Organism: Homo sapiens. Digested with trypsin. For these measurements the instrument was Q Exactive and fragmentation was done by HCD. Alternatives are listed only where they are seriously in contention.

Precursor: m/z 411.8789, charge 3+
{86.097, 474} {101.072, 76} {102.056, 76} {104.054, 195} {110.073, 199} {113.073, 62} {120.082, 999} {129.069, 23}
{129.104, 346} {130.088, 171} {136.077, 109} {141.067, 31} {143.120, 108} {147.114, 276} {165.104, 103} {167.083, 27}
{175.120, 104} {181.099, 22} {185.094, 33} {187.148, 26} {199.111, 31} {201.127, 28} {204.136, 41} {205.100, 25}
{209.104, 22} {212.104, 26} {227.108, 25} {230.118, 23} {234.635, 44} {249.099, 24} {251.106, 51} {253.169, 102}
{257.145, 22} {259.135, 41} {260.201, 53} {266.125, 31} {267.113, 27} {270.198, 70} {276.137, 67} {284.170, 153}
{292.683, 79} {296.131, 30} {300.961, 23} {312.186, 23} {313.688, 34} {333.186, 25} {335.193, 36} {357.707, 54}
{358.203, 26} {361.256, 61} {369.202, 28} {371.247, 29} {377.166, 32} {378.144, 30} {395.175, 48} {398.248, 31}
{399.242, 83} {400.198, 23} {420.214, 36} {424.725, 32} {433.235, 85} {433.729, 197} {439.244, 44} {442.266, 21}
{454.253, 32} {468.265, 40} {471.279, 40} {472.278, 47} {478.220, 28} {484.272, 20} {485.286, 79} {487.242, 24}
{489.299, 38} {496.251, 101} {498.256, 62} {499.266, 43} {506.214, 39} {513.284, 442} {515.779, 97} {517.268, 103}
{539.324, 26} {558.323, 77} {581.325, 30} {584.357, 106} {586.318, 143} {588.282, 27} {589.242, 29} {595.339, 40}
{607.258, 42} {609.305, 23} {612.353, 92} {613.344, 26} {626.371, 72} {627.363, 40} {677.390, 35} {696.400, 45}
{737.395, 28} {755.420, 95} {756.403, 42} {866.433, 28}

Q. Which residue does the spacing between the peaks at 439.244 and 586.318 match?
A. Taking the difference yields 147.074, in agreement with phenylalanine (F), residue mass 147.068.

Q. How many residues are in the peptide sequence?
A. Residues: 11.

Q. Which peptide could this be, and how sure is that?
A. NRPAFMPSEGK
Probability correct: 0.99

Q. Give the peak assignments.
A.
ion	m/z
immonium E	102.06
immonium M	104.05
immonium F	120.08
y1-H2O	129.10
y1-NH3	130.09
b2 2+	136.08
y1	147.11
y2	204.14
y5 2+	259.14
y3	333.19
y4	420.21
b4	439.24
y5	517.27
a5	558.32
b5	586.32
y8	866.43